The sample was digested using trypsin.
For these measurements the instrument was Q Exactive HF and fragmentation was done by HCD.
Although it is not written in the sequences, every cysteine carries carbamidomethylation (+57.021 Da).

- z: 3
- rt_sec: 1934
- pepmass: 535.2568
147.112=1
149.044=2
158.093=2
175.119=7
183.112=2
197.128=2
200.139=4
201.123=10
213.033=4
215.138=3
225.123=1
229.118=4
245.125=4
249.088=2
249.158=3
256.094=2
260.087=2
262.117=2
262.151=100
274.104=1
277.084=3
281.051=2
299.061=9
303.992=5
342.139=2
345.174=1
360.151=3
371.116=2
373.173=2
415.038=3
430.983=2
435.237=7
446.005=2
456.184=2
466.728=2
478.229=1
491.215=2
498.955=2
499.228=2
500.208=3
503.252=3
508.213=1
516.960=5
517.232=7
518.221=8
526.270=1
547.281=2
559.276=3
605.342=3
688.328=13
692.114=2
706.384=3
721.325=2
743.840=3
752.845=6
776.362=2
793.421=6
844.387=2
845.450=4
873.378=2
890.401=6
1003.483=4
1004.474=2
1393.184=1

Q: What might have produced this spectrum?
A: VEGSDLLNNDERDK - confident, 99%

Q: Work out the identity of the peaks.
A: y12^2+ (688.328); a2 (201.123); y7 (890.401); y13^2+ (752.845); b2 (229.118); y8 (1003.483); y13-H2O^2+ (743.840); y4 (547.281); b4 (373.173); y7-NH3 (873.378); y6 (776.362); y1 (147.112)

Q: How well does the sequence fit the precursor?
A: Calc. m/z 535.2568, error 0.0 ppm.

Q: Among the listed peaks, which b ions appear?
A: b2 and b4.

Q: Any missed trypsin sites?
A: Total missed: 1 (after R12).

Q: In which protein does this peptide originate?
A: Sodium/potassium-transporting ATPase subunit beta (atp1b3b, Q9DGI4), residues 249 to 262.